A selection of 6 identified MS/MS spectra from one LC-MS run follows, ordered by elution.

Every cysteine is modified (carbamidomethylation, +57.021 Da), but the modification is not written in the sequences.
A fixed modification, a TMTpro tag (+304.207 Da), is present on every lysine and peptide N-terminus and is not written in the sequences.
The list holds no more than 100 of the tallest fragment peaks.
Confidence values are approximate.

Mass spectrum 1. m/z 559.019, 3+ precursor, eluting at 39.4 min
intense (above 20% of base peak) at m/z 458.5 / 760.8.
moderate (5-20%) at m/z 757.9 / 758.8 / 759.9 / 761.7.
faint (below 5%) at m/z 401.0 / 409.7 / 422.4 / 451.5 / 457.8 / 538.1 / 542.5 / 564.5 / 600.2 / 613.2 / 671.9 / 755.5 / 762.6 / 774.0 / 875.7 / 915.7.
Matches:
1) LRPEDPVLK (99%)
Modified residues: only the fixed ones; Formula: C64[13C]14H133N15[15N]4O20; Monoisotopic mass: 1674.0325 Da; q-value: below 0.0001; Neutral mass: 1674.035 Da
Annotated peaks:
- y1, 451.5
- b5^2, 458.5
- b8^2, 613.2
- y4, 760.8
- y4 isotope, 761.7
- y5, 875.7
- b5, 915.7

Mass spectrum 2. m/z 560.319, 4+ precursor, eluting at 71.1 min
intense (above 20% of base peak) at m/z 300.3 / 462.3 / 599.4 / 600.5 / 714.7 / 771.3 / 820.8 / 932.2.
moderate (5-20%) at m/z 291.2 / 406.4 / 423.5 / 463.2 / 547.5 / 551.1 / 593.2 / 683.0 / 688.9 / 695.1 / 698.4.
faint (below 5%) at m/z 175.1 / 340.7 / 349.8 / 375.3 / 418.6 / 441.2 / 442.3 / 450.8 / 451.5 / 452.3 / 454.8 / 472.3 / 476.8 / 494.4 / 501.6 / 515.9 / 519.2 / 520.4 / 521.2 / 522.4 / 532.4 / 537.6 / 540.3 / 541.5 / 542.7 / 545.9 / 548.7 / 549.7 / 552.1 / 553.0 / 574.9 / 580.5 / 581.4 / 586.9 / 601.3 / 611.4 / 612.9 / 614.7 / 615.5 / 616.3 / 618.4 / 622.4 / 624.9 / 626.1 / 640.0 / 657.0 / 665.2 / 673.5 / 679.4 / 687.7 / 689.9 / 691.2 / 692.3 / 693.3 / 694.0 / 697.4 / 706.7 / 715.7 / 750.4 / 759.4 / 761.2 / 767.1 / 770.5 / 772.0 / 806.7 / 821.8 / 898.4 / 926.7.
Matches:
1) LEAARPSAVLDLVHSAER (99%)
Modified residues: only the fixed ones; Formula: C91[13C]7H165N27[15N]2O30; Monoisotopic mass: 2237.2453 Da; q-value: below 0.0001; Neutral mass: 2237.247 Da
Annotated peaks:
- y1, 175.1
- y5^2, 300.3
- y6^2, 349.8
- y3, 375.3
- y7^2, 406.4
- b5^2, 423.5
- y4, 462.3
- y4 isotope, 463.2
- b2, 547.5
- b8^2, 551.1
- y5-18, 581.4
- b14^3, 593.2
- y5, 599.4
- b10^2, 657.0
- y6, 698.4
- b11^2, 714.7
- b12^2, 771.3
- b13^2, 820.8

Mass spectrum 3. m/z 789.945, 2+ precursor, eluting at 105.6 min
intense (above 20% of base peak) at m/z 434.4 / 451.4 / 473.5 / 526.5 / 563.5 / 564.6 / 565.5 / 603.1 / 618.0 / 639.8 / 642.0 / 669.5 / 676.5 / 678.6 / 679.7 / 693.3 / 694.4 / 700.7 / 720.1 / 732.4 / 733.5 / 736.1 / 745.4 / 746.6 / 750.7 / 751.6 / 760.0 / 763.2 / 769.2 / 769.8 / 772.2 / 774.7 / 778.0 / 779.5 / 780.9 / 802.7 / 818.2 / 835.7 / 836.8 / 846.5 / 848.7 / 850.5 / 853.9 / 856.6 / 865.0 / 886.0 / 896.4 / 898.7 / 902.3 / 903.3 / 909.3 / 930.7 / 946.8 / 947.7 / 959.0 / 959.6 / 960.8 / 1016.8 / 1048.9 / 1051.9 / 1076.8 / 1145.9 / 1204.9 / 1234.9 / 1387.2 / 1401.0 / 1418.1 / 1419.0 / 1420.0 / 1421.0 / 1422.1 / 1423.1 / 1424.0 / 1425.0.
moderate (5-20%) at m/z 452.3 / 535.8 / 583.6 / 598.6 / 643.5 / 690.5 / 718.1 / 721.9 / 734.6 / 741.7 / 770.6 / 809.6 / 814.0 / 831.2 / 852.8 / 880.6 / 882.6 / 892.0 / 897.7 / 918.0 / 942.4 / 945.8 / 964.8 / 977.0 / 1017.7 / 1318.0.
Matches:
1) EELTWLQSLR (90%)
Modified residues: only the fixed ones; Formula: C65[13C]7H116N16[15N]2O21; Monoisotopic mass: 1577.8738 Da; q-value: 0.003; Neutral mass: 1577.875 Da
Annotated peaks:
- b1, 434.4
- b2, 563.5
- y5-18, 598.6
- b3, 676.5
- p-18^2, 780.9
- y6, 802.7
- y8, 1016.8
- y8 isotope, 1017.7
- b6, 1076.8
- y9, 1145.9
- b7, 1204.9

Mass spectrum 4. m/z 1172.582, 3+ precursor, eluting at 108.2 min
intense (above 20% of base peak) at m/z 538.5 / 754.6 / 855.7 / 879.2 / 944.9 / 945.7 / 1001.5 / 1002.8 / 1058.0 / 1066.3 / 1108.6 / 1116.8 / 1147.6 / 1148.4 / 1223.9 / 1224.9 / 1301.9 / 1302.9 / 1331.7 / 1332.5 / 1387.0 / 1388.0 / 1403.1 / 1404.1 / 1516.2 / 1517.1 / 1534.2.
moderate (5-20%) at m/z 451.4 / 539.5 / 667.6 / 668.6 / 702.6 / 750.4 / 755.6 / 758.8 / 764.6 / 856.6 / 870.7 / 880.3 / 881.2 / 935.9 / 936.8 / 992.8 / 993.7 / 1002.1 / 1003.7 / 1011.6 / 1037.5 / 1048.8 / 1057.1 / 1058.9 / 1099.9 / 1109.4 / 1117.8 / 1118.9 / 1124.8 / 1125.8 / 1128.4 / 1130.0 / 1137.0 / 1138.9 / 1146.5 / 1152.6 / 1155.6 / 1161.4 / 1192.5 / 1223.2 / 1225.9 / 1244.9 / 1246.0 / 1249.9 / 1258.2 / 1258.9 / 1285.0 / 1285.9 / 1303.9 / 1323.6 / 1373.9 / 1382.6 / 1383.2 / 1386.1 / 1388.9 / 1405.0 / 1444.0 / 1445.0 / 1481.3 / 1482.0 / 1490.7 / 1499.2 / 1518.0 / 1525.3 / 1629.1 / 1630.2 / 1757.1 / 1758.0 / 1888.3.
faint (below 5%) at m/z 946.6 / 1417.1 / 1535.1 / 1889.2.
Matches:
1) QDTDSCLVYGGQQMILTGQNFTSESK (99%)
Modified residues: only the fixed ones; Formula: C137[13C]14H241N35[15N]4O52S2; Monoisotopic mass: 3514.7205 Da; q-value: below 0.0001; Neutral mass: 3514.724 Da
Annotated peaks:
- y1, 451.4
- y2, 538.5
- y2 isotope, 539.5
- y3, 667.6
- y3 isotope, 668.6
- y4, 754.6
- y4 isotope, 755.6
- y11^2, 758.8
- b4, 764.6
- y5, 855.7
- y5 isotope, 856.6
- b13^2, 879.2
- b14-18^2 or y14-18^2, 935.9
- b6, 1011.6
- y16^2, 1037.5
- b16-18^2, 1048.8
- b16^2, 1058.0
- y7, 1116.8
- y7 isotope, 1117.8
- b7, 1124.8
- b7 isotope, 1125.8
- b18^2, 1137.0
- b8, 1223.9
- b8 isotope, 1224.9
- y8, 1244.9
- y8 isotope, 1246.0
- y9-17, 1285.0
- y9-17 isotope, 1285.9
- y9, 1301.9
- y9 isotope, 1302.9
- y10-17, 1386.1
- b9, 1387.0
- b9 isotope, 1388.0
- y10, 1403.1
- y10 isotope, 1404.1
- b10, 1444.0
- b10 isotope, 1445.0
- y11, 1516.2
- y11 isotope, 1517.1
- y12, 1629.1
- y12 isotope, 1630.2
- b13, 1757.1
- b13 isotope, 1758.0

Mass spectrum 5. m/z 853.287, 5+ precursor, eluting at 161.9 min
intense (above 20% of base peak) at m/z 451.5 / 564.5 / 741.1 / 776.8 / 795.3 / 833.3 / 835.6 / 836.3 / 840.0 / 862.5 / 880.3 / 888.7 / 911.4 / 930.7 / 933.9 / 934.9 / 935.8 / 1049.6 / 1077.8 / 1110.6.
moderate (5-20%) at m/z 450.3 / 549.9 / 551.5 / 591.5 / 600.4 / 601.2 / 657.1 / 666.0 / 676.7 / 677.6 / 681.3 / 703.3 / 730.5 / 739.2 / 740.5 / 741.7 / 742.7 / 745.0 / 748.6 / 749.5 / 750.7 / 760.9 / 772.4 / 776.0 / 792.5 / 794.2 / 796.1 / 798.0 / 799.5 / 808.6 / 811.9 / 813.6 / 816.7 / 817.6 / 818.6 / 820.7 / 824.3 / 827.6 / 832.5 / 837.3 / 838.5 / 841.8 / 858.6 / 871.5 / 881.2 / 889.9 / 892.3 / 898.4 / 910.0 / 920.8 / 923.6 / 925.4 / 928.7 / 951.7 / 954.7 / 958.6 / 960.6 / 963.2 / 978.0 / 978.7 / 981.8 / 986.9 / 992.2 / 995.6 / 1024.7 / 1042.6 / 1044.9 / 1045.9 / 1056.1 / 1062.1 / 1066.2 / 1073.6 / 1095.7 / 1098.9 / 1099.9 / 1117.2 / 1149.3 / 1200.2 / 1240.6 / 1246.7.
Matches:
1) VVSNLPAITMEEVAPVSVSDAALLAPEEIKEK (99%)
Modified residues: only the fixed ones; Formula: C172[13C]21H324N38[15N]6O59S; Monoisotopic mass: 4261.3953 Da; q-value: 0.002; Neutral mass: 4261.399 Da
Annotated peaks:
- y1, 451.5
- y7^2, 741.1
- y8^2, 776.8
- b5, 817.6
- b5 isotope, 818.6
- y9^2, 833.3
- y18^3, 835.6
- b8, 1098.9
- b8 isotope, 1099.9

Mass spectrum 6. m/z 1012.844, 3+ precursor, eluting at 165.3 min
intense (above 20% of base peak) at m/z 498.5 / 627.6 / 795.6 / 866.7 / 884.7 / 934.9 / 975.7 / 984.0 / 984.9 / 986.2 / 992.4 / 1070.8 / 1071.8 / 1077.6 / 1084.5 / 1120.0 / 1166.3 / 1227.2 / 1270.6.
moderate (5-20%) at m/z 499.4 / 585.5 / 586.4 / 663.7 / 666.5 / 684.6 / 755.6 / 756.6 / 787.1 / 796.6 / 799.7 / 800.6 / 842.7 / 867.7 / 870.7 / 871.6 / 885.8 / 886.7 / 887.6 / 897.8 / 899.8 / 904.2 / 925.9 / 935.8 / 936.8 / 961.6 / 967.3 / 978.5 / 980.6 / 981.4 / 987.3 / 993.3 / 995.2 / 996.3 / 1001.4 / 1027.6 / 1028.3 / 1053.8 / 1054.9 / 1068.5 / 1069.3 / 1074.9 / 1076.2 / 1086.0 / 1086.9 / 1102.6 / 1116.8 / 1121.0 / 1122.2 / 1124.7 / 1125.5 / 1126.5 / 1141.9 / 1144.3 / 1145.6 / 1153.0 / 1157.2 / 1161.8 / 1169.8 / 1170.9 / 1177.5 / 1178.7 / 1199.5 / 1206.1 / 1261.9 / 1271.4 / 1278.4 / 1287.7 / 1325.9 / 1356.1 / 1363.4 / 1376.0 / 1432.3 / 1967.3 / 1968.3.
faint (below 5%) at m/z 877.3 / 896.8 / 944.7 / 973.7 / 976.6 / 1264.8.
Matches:
1) DFVEAPSQM(ox)LENWVWEQEPLLR (99%)
Modified residues: oxidation on M9; Formula: C132[13C]7H207N31[15N]2O41S; Monoisotopic mass: 3035.5023 Da; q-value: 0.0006; Neutral mass: 3035.510 Da
Annotated peaks:
- y4, 498.5
- y4 isotope, 499.4
- y9^2, 585.5
- y5, 627.6
- b9^2, 663.7
- b3, 666.5
- y6, 755.6
- y6 isotope, 756.6
- b4, 795.6
- b4 isotope, 796.6
- b5, 866.7
- y7, 884.7
- y7 isotope, 885.8
- b13-18^2, 925.9
- b13^2, 934.9
- b14^2, 984.0
- y8-17, 1053.8
- y8, 1070.8
- y8 isotope, 1071.8
- b16^2, 1141.9
- b8-17, 1161.8
- y9, 1169.8
- y9 isotope, 1170.9
- b8, 1178.7
- b9, 1325.9

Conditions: In terms of species, the sample is from Homo sapiens. The study maps protein targets of stereochemically defined, alkyne-tagged tryptoline acrylamide electrophiles (stereoprobes) in human cancer cells. It combines protein-directed and cysteine-directed activity-based protein profiling of compound-treated cells. Each run appears to combine several compound treatments in one multiplexed sample. Human cancer cells treated with alkynylated stereoprobes; labelled proteins enriched and analysed by multiplexed chemoproteomic LC-MS/MS on Orbitrap Fusion/Eclipse. Experimental condition: strain: Ramos; material: cells. Digestion enzyme: trypsin. Peptides were fragmented with CID. Expect fragment mass errors of up to 0.5 m/z.